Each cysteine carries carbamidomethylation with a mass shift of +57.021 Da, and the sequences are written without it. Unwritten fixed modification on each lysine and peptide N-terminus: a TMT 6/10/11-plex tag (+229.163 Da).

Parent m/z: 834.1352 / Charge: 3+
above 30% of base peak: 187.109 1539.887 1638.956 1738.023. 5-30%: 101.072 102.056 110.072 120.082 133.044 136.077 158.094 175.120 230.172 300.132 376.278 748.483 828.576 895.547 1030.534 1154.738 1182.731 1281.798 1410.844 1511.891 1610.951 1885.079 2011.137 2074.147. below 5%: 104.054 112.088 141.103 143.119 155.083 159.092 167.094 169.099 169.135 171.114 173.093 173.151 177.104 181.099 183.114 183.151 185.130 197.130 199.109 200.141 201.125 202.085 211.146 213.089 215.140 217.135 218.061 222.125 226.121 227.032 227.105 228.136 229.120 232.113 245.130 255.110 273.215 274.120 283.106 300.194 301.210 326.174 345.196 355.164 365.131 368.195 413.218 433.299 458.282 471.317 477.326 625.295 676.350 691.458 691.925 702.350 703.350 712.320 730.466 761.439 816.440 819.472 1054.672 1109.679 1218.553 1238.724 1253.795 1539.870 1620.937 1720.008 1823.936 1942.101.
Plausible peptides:
1. AGLKPEQVEEVVFGCVLPA	0.99
Calculated mass: 2499.3813 Da
Precursor error: +1.0 ppm
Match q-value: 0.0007
Source protein: Acetyl-CoA C-acyltransferase (H16_A0170, Q0KF99)
Taxon: Cupriavidus necator
Specificity: one end was not made by the enzyme
Residues the ladder does not order: G2-L3, P5-E6, C15-V16, P18-A19
Peaks accounted for: b10 1539.887 | b11 1638.956 | y2 187.109 | b12 1738.023 | imm. F 120.082 | intact tag 230.172 | b9 1410.844 | b4 828.576 | b7 1182.731 | b8 1281.798 | a10 1511.891 | a7 1154.738 | a11 1610.951 | imm. C(cam) 133.044 | imm. E 102.056 | b13 1885.079 | imm. Q 101.072 | b12-H2O 1720.008 | b14 1942.101 | internal LP 211.146 | b6 1054.672 | internal PE 227.105 | y2-H2O 169.099 | b11-H2O 1620.937 | internal VE-CO 201.125 | internal PE-CO 199.109 | y3 300.194 | internal LP-CO 183.151 | internal FGC 365.131 | internal GL 171.114 | internal QV 228.136 | internal GC 218.061 | internal VE 229.120 | b1 301.210 | a1 273.215 | b3 471.317 | internal PEQVEE 712.320 | b10-H2O++ 761.439 | internal PEQ 355.164 | internal GL-CO 143.119 | internal QV-CO 200.141

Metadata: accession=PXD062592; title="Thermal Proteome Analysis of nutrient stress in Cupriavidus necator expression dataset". Origin (species): Cupriavidus necator H16. Sample conditions: strain: H16; material: cells. Proteolytic enzyme: trypsin. Acquisition instrument: Q Exactive. The software merged each recognised isotope cluster into one peak at charge 1.